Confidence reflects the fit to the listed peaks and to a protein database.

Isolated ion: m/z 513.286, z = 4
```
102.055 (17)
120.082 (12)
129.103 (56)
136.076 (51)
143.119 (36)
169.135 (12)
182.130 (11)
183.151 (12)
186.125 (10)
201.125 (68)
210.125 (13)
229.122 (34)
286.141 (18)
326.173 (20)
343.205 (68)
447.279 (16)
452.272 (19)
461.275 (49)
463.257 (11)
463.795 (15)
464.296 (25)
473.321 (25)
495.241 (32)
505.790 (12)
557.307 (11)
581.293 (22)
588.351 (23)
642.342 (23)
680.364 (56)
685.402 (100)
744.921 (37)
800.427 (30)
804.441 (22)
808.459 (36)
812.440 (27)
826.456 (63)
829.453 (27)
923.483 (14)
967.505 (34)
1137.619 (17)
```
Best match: VEGLYGRPPAPIDPDVARK
Confidence: 99%
Other contenders: none in contention
Formula: C92H148N26O27
Calculated mass: 2049.1007 Da
Backbone bonds with an ion: 10 of 18
Protein: Oxaloacetate decarboxylase, alpha subunit (SAMN02745219_01775, A0A1M6GL86)
Location: 368-386
Neutral mass: 2049.115 Da
Residues the ladder does not order: V1-E2, G6-A10, V16-K19
Peak annotations:
```
102.055 (17) (imm(E))
120.082 (12) (?)
129.103 (56) (y(1)-H2O)
136.076 (51) (imm(Y))
143.119 (36) (?)
169.135 (12) (?)
182.130 (11) (?)
183.151 (12) (?)
186.125 (10) (?)
201.125 (68) (a(2))
210.125 (13) (?)
229.122 (34) (b(2))
286.141 (18) (b(3))
326.173 (20) (int PID)
343.205 (68) (y(6)(2+))
447.279 (16) (?)
452.272 (19) (?)
461.275 (49) (?)
463.257 (11) (?)
463.795 (15) (?)
464.296 (25) (?)
473.321 (25) (y(4))
495.241 (32) (?)
505.790 (12) (y(9)(2+))
557.307 (11) (?)
581.293 (22) (?)
588.351 (23) (y(5))
642.342 (23) (?)
680.364 (56) (?)
685.402 (100) (y(6))
744.921 (37) (y(14)(2+))
800.427 (30) (y(7))
804.441 (22) (?)
808.459 (36) (?)
812.440 (27) (?)
826.456 (63) (y(15)(2+))
829.453 (27) (?)
923.483 (14) (?)
967.505 (34) (y(18)-NH3(2+))
1137.619 (17) (b(11))
```

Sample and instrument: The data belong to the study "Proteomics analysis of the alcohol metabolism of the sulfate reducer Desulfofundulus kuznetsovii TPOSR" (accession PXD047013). Sample organism: Desulfofundulus sp. TPOSR. The sample: strain: TPOSR (DSM 110707); genome: GCF_011393055.1; material: cells; treatment: methanol (20 mM) as electron donor; time: mid-exponential phase. Enzyme: trypsin. Instrument used: Orbitrap Exploris 480. Fragmentation used: HCD.